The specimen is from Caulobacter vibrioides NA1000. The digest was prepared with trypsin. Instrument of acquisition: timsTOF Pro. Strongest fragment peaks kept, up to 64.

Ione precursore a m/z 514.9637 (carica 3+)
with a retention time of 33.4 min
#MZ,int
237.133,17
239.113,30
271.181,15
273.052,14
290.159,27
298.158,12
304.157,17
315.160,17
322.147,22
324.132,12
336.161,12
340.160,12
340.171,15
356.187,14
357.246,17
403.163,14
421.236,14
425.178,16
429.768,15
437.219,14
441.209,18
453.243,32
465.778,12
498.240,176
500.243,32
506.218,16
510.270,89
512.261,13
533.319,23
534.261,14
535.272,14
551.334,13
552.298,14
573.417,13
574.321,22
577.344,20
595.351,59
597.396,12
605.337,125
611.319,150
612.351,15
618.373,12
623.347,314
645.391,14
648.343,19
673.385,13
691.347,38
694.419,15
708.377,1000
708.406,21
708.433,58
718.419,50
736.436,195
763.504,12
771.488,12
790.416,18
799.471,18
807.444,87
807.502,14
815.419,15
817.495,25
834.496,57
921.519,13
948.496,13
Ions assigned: y6 708.377; b6 623.347; b7 736.436; y4 498.240; y5 611.319; b6-H2O 605.337; b5 510.270; y7 807.444; a6 595.351; a7 708.433; b7-H2O 718.419; y6-NH3 691.347; b4 453.243; b2 239.113; b8-H2O 817.495; b3-H2O 322.147; y7-NH3 790.416; y2 304.157; int(PLGHE) 534.261; int(GHE) 324.132; b3 340.160
Potential peptides:
1. THTIGLIVPLGHER (99%)
Modified residues: none | Bond coverage: 10 of 13 | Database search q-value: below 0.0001 | Observed mass: 1541.869 Da